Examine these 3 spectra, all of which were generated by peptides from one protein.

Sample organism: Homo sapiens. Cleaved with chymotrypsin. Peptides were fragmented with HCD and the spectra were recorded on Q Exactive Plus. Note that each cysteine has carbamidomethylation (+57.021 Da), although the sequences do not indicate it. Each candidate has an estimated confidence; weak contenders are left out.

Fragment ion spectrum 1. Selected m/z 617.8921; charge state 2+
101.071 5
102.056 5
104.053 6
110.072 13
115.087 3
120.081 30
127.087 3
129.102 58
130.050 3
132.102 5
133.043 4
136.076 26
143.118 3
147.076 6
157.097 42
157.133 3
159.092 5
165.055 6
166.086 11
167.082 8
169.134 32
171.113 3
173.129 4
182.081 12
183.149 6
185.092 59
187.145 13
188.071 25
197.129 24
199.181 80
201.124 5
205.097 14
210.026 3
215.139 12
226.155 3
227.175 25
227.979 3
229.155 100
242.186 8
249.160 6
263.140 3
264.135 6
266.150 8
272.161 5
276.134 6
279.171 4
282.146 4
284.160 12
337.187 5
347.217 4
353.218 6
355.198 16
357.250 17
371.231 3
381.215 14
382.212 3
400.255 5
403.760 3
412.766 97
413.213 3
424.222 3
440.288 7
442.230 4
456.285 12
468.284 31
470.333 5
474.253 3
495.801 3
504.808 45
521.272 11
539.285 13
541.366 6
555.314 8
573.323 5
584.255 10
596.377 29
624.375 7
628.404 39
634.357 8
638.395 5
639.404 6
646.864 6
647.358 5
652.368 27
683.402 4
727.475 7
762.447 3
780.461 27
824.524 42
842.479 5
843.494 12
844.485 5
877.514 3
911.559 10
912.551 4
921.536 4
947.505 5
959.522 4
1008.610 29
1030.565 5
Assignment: LLPSPVSALKPL, firm
Assignments:
132.102  y1
199.181  a2
227.175  b2
229.155  y2
264.135  int. PSP-H2O
266.150  int. SPV-H2O
272.161  int. SAL
282.146  int. PSP
284.160  int. SPV
355.198  int. PVSA
357.250  y3
371.231  int. VSAL
381.215  int. PSPV
400.255  int. SALK
403.760  y8-H2O++
412.766  y8++
456.285  y9++
468.284  int. PVSAL
470.333  y4
495.801  y10-H2O++
504.808  y10++
539.285  int. PSPVSA
541.366  y5
596.377  int. PVSALK
628.404  y6
727.475  y7
824.524  y8
911.559  y9
1008.610  y10

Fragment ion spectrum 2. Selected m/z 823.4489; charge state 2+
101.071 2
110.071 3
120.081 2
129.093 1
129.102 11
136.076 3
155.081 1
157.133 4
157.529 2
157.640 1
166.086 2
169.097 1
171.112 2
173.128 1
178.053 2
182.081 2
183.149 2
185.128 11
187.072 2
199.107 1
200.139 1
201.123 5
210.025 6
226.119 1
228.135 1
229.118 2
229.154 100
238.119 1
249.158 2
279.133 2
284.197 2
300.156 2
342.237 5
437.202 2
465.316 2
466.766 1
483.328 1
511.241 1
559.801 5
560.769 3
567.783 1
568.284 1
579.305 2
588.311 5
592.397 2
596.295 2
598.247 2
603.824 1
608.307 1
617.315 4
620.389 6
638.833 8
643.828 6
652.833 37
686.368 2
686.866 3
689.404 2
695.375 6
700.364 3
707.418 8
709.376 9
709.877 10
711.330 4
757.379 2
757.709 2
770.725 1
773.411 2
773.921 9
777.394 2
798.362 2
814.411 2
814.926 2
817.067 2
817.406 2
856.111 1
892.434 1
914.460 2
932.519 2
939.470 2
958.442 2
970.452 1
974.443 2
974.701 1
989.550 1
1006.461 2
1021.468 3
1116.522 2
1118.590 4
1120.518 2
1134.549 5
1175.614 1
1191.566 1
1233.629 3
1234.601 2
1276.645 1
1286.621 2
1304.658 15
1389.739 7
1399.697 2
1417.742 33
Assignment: IAVKAHSPQGEGEIPL, firm
Assignments:
101.071  immonium Q
110.071  immonium H
157.133  a2
171.112  int. AV
185.128  b2
187.072  int. GE
200.139  int. KA
226.119  int. PQ
229.154  y2
284.197  b3
300.156  int. GEI
342.237  y3
465.316  b5-H2O
466.766  b9++
483.328  b5
559.801  b11++
579.305  b12-H2O++
588.311  b12++
598.247  int. PQGEGE
620.389  b6
643.828  b13-H2O++
652.833  b13++
689.404  b7-H2O
700.364  b14-H2O++
707.418  b7
709.376  b14++
709.877  b14++ iso1
939.470  y9
989.550  b10
1118.590  b11
1175.614  b12
1234.601  y12
1304.658  b13
1389.739  a14
1417.742  b14

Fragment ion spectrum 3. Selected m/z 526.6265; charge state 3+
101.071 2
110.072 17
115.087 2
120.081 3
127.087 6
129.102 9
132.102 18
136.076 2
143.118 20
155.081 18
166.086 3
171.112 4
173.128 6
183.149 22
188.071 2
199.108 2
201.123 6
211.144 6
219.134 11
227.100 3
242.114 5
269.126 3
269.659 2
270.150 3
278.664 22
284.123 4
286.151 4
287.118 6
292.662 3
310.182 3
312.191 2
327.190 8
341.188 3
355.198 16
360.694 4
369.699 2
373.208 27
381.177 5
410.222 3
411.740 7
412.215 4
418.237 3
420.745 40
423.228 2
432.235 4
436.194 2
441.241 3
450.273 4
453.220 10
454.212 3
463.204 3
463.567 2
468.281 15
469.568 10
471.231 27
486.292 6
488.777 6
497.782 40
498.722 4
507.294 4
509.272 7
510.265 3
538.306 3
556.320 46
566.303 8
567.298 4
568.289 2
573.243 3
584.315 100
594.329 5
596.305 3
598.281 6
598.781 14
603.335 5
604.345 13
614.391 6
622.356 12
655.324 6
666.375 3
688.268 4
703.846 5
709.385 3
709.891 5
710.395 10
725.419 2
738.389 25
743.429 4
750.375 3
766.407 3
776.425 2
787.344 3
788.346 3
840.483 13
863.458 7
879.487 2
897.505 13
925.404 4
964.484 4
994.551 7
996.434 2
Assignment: ERQGLPGPEKLPGSL, firm
Assignments:
101.071  immonium Q
127.087  int. PG-CO
132.102  y1
143.118  int. GL-CO
155.081  int. PG
171.112  int. GL
183.149  int. LP-CO
201.123  y2-H2O
211.144  int. LP
219.134  y2
242.114  int. PGS
269.126  b2-NH3
284.123  int. GPE
286.151  b2
292.662  b5++
341.188  b6++
355.198  y4-H2O
360.694  b7-H2O++
369.699  b7++
373.208  y4
381.177  int. PGPE
411.740  y8-H2O++
420.745  y8++
453.220  b4-H2O
468.281  y5-H2O
471.231  b4
486.292  y5
488.777  y10-H2O++
497.782  y10++
509.272  int. PGPEK
556.320  a5
566.303  b5-H2O
584.315  b5
594.329  b11-H2O++
603.335  b11++
614.391  y6
622.356  int. PGPEKL
710.395  a7
725.419  y7-H2O
738.389  b7
743.429  y7
840.483  y8
879.487  y9-H2O
897.505  y9
964.484  b9
994.551  y10

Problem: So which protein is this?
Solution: SH3 and multiple ankyrin repeat domains protein 3 (SHANK3, Q9BYB0).